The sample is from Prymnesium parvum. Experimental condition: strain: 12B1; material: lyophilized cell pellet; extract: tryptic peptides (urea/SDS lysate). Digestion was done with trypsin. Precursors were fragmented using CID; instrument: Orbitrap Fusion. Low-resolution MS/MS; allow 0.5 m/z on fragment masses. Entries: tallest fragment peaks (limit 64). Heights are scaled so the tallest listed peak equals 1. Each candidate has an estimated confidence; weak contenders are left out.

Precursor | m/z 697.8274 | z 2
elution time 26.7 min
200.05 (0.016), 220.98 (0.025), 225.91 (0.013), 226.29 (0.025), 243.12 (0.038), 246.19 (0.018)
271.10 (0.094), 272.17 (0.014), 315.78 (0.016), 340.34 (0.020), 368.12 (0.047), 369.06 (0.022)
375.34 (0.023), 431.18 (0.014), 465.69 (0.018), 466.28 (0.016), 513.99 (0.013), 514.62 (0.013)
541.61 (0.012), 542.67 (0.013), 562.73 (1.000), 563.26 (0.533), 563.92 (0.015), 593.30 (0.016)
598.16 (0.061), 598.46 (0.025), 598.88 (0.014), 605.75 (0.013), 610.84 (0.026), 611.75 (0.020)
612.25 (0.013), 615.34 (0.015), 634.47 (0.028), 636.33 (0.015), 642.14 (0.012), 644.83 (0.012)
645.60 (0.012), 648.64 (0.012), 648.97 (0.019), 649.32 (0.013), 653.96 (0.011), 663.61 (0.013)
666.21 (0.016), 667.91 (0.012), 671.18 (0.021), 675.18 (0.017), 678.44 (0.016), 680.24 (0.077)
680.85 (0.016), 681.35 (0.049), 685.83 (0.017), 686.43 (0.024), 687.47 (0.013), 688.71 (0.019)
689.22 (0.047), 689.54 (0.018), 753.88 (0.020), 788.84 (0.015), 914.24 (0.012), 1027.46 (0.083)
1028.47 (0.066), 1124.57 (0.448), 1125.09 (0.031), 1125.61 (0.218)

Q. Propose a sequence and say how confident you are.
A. AGAAPPPAEEEEAR - 0.99

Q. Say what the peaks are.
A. {"a4": 243.12, "b4": 271.10, "a5": 340.34, "b5": 368.12, "y3": 375.34, "y10 2+": 562.73, "y11 2+": 598.16, "y9": 1027.46, "y9 isotope": 1028.47, "y10": 1124.57}